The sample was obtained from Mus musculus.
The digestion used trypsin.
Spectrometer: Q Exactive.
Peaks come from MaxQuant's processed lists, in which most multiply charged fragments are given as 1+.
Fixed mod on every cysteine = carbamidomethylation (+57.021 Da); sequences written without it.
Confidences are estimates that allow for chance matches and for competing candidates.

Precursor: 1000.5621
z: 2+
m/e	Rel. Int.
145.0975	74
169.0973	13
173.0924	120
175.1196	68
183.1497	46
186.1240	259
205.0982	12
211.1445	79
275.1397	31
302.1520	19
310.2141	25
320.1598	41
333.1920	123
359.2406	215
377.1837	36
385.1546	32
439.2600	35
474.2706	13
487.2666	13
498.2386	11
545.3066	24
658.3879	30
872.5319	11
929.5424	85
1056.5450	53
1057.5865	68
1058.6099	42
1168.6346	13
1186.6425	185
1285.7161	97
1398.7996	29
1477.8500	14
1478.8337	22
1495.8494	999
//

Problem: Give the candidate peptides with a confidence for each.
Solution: TAFGKPLVEQGTILADIAR
Conf.: 0.99

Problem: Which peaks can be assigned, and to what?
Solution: 1495.8494 (y14); 186.1240 (internal GK); 359.2406 (y3); 1186.6425 (y11); 333.1920 (internal FGK); 173.0924 (b2); 1285.7161 (y12); 929.5424 (y9); 211.1445 (internal PL); 145.0975 (a2); 175.1196 (y1); 1057.5865 (y10); 183.1497 (internal PL-CO); 320.1598 (b3); 377.1837 (b4); 658.3879 (y6); 1398.7996 (y13); 310.2141 (internal PLV); 545.3066 (y5); 1478.8337 (y14-NH3); 302.1520 (b3-H2O); 1477.8500 (y14-H2O); 474.2706 (y4); 487.2666 (b5-H2O); 1168.6346 (y11-H2O); 205.0982 (internal FG); 872.5319 (y8)

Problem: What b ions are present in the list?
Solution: b2, b3 and b4.